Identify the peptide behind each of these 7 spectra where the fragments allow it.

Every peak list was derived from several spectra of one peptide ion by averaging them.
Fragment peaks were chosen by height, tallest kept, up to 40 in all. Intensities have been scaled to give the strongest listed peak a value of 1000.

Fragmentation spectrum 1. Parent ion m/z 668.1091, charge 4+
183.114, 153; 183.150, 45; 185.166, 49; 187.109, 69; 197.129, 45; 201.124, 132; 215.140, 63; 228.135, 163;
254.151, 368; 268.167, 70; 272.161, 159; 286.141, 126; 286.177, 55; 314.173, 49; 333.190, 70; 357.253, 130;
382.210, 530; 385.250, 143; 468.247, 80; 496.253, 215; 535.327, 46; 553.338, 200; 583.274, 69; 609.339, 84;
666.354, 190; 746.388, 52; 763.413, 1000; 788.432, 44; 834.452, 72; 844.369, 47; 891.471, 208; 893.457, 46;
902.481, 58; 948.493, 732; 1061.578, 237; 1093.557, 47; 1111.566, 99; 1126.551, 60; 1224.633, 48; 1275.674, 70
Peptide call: VTALPAIADDSGLAVDVLGGAPGIYSAR [99%]
Monoisotopic mass: 2668.4072 Da | Species: Escherichia coli
Matched peaks: 183.114 [b2-H2O] | 201.124 [b2] | 228.135 [internal-LGG] | 254.151 [b3-H2O] | 268.167 [internal-PGI] | 272.161 [b3] | 286.141 [internal-AVD] | 286.177 [internal-TAL] | 314.173 [internal-VDV] | 333.190 [y3] | 357.253 [a4] | 382.210 [y7^2] | 385.250 [b4] | 468.247 [internal-PAIAD] | 496.253 [y4] | 535.327 [b6-H2O] | 553.338 [b6] | 583.274 [internal-PAIADD] | 609.339 [y5] | 666.354 [y6] | 746.388 [y7-NH3] | 763.413 [y7] | 834.452 [y8] | 891.471 [y9] | 948.493 [y10] | 1061.578 [y11] | 1093.557 [b12-H2O] | 1111.566 [b12] | 1275.674 [y13]

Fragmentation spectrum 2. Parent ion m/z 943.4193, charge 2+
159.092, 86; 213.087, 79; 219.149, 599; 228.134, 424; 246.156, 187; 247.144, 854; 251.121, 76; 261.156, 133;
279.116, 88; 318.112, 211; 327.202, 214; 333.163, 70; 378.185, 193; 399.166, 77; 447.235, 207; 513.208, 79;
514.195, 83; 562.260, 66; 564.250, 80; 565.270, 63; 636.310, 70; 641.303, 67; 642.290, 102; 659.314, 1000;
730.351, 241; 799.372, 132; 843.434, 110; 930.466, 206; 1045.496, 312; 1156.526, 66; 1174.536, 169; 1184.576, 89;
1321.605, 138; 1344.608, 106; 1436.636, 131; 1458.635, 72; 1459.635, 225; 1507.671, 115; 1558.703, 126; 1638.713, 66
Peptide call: VFMADFEDSLAPDWN[Deamidated]K [60%]; or another sequence or form [40%]
Matched peaks: 159.092 [immonium W] | 219.149 [a2] | 247.144 [b2] | 318.112 [internal-MAD] | 378.185 [b3] | 399.166 [internal-PDW] | 514.195 [internal-PDWN[Deamidated]] | 564.250 [b5] | 642.290 [y5-H2O]

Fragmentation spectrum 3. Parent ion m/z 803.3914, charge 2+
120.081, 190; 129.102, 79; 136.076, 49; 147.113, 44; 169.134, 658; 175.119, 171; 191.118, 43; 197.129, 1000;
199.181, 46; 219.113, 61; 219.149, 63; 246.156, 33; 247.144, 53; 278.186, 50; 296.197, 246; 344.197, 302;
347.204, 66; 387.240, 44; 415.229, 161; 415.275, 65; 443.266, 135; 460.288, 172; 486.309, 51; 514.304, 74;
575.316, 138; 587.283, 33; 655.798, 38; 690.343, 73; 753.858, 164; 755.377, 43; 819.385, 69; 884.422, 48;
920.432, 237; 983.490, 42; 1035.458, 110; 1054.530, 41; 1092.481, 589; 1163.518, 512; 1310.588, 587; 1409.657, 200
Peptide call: VPVFAGDTEDDITAR [99%]
Monoisotopic mass: 1604.7682 Da
Matched peaks: 120.081 [immonium F] | 169.134 [a2] | 175.119 [y1] | 191.118 [internal-FA-CO] | 197.129 [b2] | 219.113 [internal-FA] | 219.149 [internal-VF-CO] | 246.156 [y2] | 247.144 [internal-VF] | 278.186 [b3-H2O] | 296.197 [b3] | 344.197 [internal-PVF] | 347.204 [y3] | 415.229 [internal-PVFA] | 415.275 [a4] | 443.266 [b4] | 460.288 [y4] | 486.309 [a5] | 514.304 [b5] | 575.316 [y5] | 587.283 [internal-PVFAGD] | 655.798 [y12^2] | 690.343 [y6] | 753.858 [y14^2] | 819.385 [y7] | 920.432 [y8] | 1035.458 [y9] | 1092.481 [y10] | 1163.518 [y11] | 1310.588 [y12] | 1409.657 [y13]

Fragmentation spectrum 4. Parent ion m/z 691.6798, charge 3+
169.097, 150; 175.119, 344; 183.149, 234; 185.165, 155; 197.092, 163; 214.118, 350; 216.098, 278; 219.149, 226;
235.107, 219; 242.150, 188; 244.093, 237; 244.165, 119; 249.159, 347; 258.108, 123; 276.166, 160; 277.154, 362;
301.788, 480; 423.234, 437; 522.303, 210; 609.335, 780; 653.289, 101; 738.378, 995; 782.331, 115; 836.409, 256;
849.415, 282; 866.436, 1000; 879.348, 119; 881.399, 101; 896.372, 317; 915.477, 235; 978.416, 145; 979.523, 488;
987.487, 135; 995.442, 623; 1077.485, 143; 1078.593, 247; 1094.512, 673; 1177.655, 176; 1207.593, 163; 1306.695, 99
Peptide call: VNEGTEHEVVIQESVFTR [99%]
Monoisotopic mass: 2072.0174 Da | Species: Escherichia coli
Matched peaks: 175.119 [y1] | 197.092 [b2-NH3] | 214.118 [b2] | 216.098 [internal-NE-CO] | 242.150 [internal-IQ] | 244.093 [internal-NE] | 258.108 [internal-QE] | 276.166 [y2] | 423.234 [y3] | 522.303 [y4] | 609.335 [y5] | 738.378 [y6] | 849.415 [y7-NH3] | 866.436 [y7] | 879.348 [b8-NH3] | 896.372 [b8] | 978.416 [b9-NH3] | 979.523 [y8] | 987.487 [y17^2] | 995.442 [b9] | 1077.485 [b10-NH3] | 1078.593 [y9] | 1094.512 [b10] | 1177.655 [y10] | 1207.593 [b11] | 1306.695 [y11]

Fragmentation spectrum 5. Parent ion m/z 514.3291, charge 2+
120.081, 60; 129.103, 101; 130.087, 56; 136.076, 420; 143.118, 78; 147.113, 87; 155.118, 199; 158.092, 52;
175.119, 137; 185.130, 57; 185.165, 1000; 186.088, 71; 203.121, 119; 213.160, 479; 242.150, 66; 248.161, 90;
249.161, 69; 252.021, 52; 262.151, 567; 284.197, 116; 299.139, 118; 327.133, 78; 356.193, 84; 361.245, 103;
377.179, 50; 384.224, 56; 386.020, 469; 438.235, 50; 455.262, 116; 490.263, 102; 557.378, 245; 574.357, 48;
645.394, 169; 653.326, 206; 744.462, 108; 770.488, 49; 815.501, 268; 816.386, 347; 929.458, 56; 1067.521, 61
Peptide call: VLAVANVITK [99%]
Monoisotopic mass: 1026.6437 Da
Matched peaks: 129.103 [y1-H2O] | 130.087 [y1-NH3] | 147.113 [y1] | 185.165 [a2] | 213.160 [b2] | 242.150 [internal-AVA] | 248.161 [y2] | 284.197 [b3] | 356.193 [internal-AVAN] | 361.245 [y3] | 384.224 [internal-VANV] | 574.357 [y5] | 645.394 [y6] | 744.462 [y7] | 815.501 [y8]

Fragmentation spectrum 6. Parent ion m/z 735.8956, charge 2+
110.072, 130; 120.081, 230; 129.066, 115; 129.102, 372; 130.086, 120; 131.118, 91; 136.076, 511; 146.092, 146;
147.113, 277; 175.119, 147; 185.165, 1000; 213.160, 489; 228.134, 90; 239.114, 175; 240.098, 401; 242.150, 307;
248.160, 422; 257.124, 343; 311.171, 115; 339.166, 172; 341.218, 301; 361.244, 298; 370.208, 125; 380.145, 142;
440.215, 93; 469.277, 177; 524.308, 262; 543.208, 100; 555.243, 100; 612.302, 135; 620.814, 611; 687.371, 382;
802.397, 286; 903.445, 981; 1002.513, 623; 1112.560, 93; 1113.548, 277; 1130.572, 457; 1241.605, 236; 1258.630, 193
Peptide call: VLQQVTDYYLTK [99%]
Monoisotopic mass: 1469.7766 Da | Species: Escherichia coli
Matched peaks: 129.102 [y1-H2O] | 130.086 [y1-NH3] | 136.076 [immonium Y] | 147.113 [y1] | 185.165 [a2] | 213.160 [b2] | 228.134 [internal-QV] | 242.150 [internal-LQ] | 248.160 [y2] | 257.124 [internal-QQ] | 341.218 [b3] | 361.244 [y3] | 370.208 [internal-LQQ] | 380.145 [internal-TDY] | 440.215 [internal-YYL] | 469.277 [b4] | 524.308 [y4] | 543.208 [internal-TDYY] | 555.243 [internal-DYYL] | 620.814 [y10-H2O^2] | 687.371 [y5] | 802.397 [y6] | 903.445 [y7] | 1002.513 [y8] | 1112.560 [y9-H2O] | 1113.548 [y9-NH3] | 1130.572 [y9] | 1241.605 [y10-NH3] | 1258.630 [y10]

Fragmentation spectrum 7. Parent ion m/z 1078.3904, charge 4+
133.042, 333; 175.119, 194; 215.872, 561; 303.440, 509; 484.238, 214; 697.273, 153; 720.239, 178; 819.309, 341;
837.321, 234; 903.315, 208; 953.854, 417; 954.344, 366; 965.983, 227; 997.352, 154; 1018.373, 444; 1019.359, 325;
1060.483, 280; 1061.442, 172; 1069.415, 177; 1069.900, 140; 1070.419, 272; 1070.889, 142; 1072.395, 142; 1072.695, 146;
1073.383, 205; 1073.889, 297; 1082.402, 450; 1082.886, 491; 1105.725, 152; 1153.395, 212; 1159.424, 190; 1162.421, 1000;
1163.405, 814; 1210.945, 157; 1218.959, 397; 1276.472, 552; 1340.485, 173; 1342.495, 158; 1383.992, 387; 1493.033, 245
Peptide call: VSSC[Carbamidomethyl]C[Carbamidomethyl]GSVC[Carbamidomethyl]SDQGC[Carbamidomethyl]SQDLC[Carbamidomethyl]QETC[Carbamidomethyl]C[Carbamidomethyl]RPSC[Carbamidomethyl]C[Carbamidomethyl]QTTC[Carbamidomethyl]C[Carbamidomethyl]R [90%]
Monoisotopic mass: 4309.5325 Da
Matched peaks: 133.042 [immonium C(cam)] | 175.119 [y1] | 697.273 [y5] | 720.239 [b7-H2O] | 819.309 [b8-H2O] | 837.321 [b8] | 903.315 [y13^2] | 953.854 [y14^2] | 954.344 [y14^2 13C] | 997.352 [b9] | 1018.373 [y15^2] | 1073.383 [y16-H2O^2] | 1073.889 [precursor-H2O^4] | 1082.402 [y16^2] | 1082.886 [y16^2 13C] | 1153.395 [y17-H2O^2] | 1162.421 [y17^2] | 1218.959 [y18^2] | 1276.472 [y19^2] | 1340.485 [y20^2] | 1383.992 [y21^2]

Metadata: The material is from Escherichia coli. Fragmentation technique: HCD.